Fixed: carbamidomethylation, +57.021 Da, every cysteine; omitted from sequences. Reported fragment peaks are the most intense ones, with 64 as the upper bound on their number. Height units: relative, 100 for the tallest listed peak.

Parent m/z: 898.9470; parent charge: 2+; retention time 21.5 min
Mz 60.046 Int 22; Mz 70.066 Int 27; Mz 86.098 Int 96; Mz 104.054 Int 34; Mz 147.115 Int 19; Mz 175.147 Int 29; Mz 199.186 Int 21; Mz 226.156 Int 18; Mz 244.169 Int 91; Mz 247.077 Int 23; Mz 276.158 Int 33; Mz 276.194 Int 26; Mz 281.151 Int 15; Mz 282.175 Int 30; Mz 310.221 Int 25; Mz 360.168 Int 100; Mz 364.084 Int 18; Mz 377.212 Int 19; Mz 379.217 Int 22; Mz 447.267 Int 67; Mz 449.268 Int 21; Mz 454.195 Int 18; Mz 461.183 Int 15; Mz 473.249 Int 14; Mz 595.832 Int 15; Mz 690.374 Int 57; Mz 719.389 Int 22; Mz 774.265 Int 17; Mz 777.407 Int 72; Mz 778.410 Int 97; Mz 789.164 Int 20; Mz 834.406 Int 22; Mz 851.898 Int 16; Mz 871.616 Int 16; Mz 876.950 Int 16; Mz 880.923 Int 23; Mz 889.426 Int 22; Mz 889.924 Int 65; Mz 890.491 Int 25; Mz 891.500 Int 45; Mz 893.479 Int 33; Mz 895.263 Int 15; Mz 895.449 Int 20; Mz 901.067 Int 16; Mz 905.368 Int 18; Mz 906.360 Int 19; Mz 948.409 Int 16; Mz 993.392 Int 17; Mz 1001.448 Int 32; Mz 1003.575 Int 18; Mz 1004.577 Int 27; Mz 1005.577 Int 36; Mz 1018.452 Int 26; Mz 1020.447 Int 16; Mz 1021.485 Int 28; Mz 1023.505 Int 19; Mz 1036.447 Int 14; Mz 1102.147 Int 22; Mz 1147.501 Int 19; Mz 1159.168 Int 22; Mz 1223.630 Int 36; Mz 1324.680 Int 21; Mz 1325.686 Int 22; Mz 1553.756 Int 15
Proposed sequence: MDLLTTVQSHYTYPK, 90%
PTMs: none
Elemental formula: C81H125N19O25S
Calculated monoisotopic mass: 1795.8815 Da
Precursor error: -1.1 ppm
Intensity explained: 31%
Bonds covered: 8 of 14
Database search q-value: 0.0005
Protein's organism: Equus caballus
Annotated peaks:
360.17,b3
86.10,imm. L/I
244.17,y2
1223.63,y10
104.05,imm. M
70.07,imm. P
247.08,b2
60.05,imm. S
719.39,y12++
1325.69,y11 iso1
1324.68,y11
895.45,y7
1023.51,y8
147.12,y1
1553.76,b13
473.25,b4

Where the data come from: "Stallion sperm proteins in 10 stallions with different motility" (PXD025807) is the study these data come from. The biological source of the sample is Equus caballus. Sample details: material: spermatozoa; method: reversed-phase UHPLC, positive ESI, Q-TOF, auto MS/MS, label-free. Proteolysis was carried out with trypsin. Peptide fragmentation: CID.